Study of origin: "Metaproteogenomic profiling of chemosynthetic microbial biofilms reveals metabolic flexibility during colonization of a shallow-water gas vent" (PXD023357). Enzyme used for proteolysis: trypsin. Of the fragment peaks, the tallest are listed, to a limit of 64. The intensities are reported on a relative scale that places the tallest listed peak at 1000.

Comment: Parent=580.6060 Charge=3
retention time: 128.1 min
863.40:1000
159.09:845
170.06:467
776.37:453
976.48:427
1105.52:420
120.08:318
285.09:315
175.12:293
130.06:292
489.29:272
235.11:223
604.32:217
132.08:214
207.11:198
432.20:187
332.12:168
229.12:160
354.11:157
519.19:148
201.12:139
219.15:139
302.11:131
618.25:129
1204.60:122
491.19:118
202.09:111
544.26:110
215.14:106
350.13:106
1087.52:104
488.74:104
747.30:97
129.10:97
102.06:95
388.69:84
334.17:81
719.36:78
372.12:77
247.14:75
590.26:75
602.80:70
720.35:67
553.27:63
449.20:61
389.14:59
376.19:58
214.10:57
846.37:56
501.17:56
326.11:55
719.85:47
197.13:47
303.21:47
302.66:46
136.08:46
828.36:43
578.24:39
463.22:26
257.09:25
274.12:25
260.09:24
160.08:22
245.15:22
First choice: WDSFVELSGDDWKR (secure)
Mods: none | Elemental formula: C79H110N20O25 | Precursor error: +0.6 ppm | Share of listed intensity explained: 71% | Precursor neutral mass: 1738.796 Da | Residues whose order the peaks leave open: W1-D2, G9-D10
Identified fragments:
102.06 → Imm-E
120.08 → Imm-F
159.09 → Imm-W
175.12 → y1
201.12 → LS internal
207.11 → SF-28 internal
219.15 → FV-28 internal
229.12 → VE internal
235.11 → SF internal
245.15 → y3^2+
247.14 → FV internal
260.09 → SGD internal
274.12 → a2
302.11 → b2
302.66 → y4^2+
303.21 → y2
332.12 → DSF-18 internal
334.17 → SFV internal
350.13 → DSF internal
376.19 → FVE internal
388.69 → y6^2+
389.14 → b3
432.20 → y7^2+
449.20 → DSFV internal
463.22 → SFVE internal
488.74 → y8^2+
489.29 → y3
544.26 → y9-18^2+
553.27 → y9^2+
602.80 → y10^2+
604.32 → y4
719.85 → y12^2+
720.35 → y12^2+ isotope
776.37 → y6
846.37 → y7-17
863.40 → y7
976.48 → y8
1087.52 → y9-18
1105.52 → y9
1204.60 → y10